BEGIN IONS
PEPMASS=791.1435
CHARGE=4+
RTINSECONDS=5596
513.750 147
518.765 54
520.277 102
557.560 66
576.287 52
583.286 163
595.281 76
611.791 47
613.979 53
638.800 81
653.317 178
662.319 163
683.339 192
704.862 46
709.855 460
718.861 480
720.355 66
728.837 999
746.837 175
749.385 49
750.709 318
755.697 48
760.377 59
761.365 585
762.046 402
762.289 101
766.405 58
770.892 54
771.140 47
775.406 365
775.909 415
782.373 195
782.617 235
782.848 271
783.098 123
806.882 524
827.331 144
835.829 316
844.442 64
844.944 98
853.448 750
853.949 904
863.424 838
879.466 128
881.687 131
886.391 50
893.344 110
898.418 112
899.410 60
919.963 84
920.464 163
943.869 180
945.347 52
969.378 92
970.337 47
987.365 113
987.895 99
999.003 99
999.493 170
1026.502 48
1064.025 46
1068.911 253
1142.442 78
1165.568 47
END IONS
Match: ALSDHHVYLEGTLLK(fo)PNM(ox)VTPGHAC(cam)TQK
Certainty: weak
Other contenders: none
Annotation: {"728.837": "y13++", "853.949": "b15++ isotope", "863.424": "y15++", "853.448": "b15++", "806.882": "y14++", "718.861": "b13++", "709.855": "b13-H2O++", "775.909": "b14++ isotope", "775.406": "b14++", "653.317": "b12-H2O++", "662.319": "b12++", "583.286": "b10++", "920.464": "y16++ isotope", "898.418": "y8+", "999.003": "y18++", "844.944": "b15-NH3++", "919.963": "y16++", "844.442": "b15-H2O++", "760.377": "b7+", "766.405": "b14-H2O++", "518.765": "b9++", "1165.568": "b10+", "611.791": "b11++"}

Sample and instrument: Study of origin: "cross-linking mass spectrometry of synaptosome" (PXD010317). The sample comes from Mus musculus. Sample conditions: run type: fraction series; strain: C57BL/6; material: hippocampus; extract: synaptosome fraction; treatment: DSSO cross-linking; fraction: SCX fraction 18. Digested with trypsin. Acquisition details: instrument LTQ Orbitrap Elite, fragmentation CID.